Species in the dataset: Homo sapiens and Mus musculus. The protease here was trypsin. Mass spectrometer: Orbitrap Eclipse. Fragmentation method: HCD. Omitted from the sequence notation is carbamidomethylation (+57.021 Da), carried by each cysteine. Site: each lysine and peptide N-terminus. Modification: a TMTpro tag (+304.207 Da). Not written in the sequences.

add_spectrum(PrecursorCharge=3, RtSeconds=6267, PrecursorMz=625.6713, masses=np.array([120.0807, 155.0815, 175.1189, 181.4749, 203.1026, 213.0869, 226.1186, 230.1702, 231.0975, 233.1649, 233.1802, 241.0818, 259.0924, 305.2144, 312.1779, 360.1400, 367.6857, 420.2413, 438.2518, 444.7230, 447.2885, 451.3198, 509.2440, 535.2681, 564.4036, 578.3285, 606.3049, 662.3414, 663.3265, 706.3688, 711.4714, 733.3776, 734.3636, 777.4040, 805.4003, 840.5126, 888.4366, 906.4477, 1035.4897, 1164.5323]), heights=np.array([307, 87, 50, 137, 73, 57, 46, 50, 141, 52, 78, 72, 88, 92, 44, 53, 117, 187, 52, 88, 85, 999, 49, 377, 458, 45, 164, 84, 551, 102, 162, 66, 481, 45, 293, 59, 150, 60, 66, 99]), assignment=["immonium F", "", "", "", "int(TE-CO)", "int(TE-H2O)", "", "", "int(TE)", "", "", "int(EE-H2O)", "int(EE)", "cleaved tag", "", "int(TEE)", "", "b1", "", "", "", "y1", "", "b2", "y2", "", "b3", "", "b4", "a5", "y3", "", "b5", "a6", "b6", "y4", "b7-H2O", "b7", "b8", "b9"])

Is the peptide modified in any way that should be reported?
Yes, the following: deamidation on N2.

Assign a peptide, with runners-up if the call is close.
DN[+0.9840]AGAATEEFIK, confident, 99%

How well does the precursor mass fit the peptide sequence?
+0.1 ppm, based on a calculated m/z of 625.6712.